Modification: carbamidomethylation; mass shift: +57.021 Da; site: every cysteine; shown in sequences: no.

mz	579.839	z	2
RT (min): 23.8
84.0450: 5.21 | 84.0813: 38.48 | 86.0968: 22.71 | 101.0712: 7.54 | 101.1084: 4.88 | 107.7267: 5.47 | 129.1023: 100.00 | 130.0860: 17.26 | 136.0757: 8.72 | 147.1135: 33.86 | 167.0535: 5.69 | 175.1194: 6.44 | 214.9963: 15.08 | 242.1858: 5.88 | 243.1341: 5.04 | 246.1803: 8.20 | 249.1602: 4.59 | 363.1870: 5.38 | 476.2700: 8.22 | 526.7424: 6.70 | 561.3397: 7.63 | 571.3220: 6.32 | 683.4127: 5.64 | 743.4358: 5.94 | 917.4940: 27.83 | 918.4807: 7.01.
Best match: KLSSPAVITDK
Reliability: 99%
Modifications: none
Molecular formula: C51H91N13O17
Theoretical neutral mass: 1157.6656 Da
Bond coverage: 5 of 10
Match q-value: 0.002
Source protein: Plasminogen (PLG, P00747)
Position in protein: 670-680
Measured neutral mass: 1157.663 Da
Peptide ends: one end was not made by the enzyme
Order taken from the database: K1-L2, P5-V7, T9-D10
Interpreted peaks:
| m/z | ion |
|---|---|
| 84.08 | Imm-K-NH3 |
| 86.10 | Imm-L/I |
| 101.11 | a1 |
| 129.10 | y1-H2O |
| 130.09 | y1-NH3 |
| 147.11 | y1 |
| 242.19 | b2 |
| 363.19 | y3 |
| 476.27 | y4 |
| 571.32 | precursor-NH3 2+ |
| 683.41 | b7 |
| 743.44 | y7 |
| 917.49 | y9 |

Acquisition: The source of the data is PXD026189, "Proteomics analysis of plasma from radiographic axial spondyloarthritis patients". Biological source: Homo sapiens. Sample conditions: material: depleted plasma; treatment: adalimumab; clinical group: axial spondyloarthritis, non-responder. The sample was digested using trypsin. Run on Q Exactive HF.